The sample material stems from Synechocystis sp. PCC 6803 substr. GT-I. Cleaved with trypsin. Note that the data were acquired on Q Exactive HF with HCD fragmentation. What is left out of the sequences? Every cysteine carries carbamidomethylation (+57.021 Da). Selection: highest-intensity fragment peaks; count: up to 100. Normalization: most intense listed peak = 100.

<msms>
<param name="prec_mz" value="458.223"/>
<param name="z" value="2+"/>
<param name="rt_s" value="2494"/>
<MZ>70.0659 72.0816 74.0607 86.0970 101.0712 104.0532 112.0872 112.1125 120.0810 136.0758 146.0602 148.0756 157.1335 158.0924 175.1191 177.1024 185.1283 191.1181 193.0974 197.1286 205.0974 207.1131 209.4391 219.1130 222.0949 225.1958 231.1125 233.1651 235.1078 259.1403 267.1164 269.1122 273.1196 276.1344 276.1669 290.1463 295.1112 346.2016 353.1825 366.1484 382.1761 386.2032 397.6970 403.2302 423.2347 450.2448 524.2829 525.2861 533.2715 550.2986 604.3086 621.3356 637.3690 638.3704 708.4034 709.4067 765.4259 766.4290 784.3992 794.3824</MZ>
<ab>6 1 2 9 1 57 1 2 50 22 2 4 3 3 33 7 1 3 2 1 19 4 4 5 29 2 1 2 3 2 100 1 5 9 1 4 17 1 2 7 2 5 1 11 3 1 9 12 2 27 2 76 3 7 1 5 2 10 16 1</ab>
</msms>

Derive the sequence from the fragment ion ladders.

Precursor record: m/z 458.223 | charge 2+ | neutral mass 914.431 Da.

Reading the y ions from the C-terminus, with water plus a proton (19.018) as the start:
y1 175.1191: +156.1013 = R
y2 290.1463: +115.0272 = D
y3 403.2302: +113.0839 = L/I
y4 550.2986: +147.0684 = F
y5 621.3356: +71.0370 = A
y6 784.3992: +163.0636 = Y
Subtract the last y ion from the whole peptide (MH+): 131.04 = M

b ladder from the N-terminus, baseline proton = 1.007:
b2 295.1112: +294.1039 = possibly F + M(+15.99), or M + Y
b3 366.1484: +71.0372 = A

The spectrum is assigned to MYAFLDR, calculated mass 914.432 Da. Telling L from I takes more than these masses.

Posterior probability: 99%
Fragment assignments:
* 86.0970 = imm. L/I
* 104.0532 = imm. M
* 112.0872 = imm. R-NH3
* 120.0810 = imm. F
* 136.0758 = imm. Y
* 158.0924 = y1-NH3
* 175.1191 = y1
* 191.1181 = AF-CO internal
* 207.1131 = YA-CO internal
* 219.1130 = AF internal
* 235.1078 = YA internal
* 267.1164 = a2
* 273.1196 = y2-NH3
* 290.1463 = y2
* 295.1112 = b2
* 366.1484 = b3
* 382.1761 = YAF internal
* 386.2032 = y3-NH3
* 403.2302 = y3
* 533.2715 = y4-NH3
* 550.2986 = y4
* 604.3086 = y5-NH3
* 621.3356 = y5
* 784.3992 = y6
Probably co-isolated: FGALTFTR, 2+, precursor 456.75. Ions: b2 205.0974, b3 276.1344, y2 276.1669, y3 423.2347, y4 524.2829, y5 637.3690, y6 708.4034, y7 765.4259